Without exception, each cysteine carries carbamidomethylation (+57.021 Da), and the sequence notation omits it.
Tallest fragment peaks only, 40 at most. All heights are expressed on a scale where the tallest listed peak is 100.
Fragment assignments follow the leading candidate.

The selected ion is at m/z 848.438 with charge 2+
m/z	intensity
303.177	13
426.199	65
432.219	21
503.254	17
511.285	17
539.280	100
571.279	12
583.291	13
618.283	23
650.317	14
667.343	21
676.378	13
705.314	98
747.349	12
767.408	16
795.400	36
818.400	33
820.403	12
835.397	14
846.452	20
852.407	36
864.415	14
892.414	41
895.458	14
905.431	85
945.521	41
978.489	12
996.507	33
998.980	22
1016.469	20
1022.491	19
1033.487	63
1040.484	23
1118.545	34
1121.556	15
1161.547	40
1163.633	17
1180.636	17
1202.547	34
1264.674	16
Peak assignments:
y7: 767.408
y8: 895.458
y9-H2O: 978.489
y9: 996.507
y11: 1180.636
Possible peptides:
#1 VTEWALTQSGSTLFR [0.90]
Formula: C76H118N20O24 | Calculated mass: 1694.8628 Da | Share of listed intensity explained: 8% | Backbone bonds with an ion: 4 of 14 | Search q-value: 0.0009 | Precursor neutral mass: 1694.861 Da | Residues whose order the peaks leave open: V1-W4, A5-L6, S9-R15

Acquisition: Biological source: Arabidopsis thaliana. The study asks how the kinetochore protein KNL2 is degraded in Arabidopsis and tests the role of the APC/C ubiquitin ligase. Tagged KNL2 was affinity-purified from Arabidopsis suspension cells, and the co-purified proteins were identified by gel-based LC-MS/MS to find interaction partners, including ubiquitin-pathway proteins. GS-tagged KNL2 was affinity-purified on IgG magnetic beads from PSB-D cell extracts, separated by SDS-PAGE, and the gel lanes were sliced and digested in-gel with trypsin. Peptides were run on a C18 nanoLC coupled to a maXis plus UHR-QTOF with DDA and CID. The sample: extract: IgG bead affinity purification, in-gel tryptic digest. The digest was prepared with trypsin. Acquisition instrument: maXis.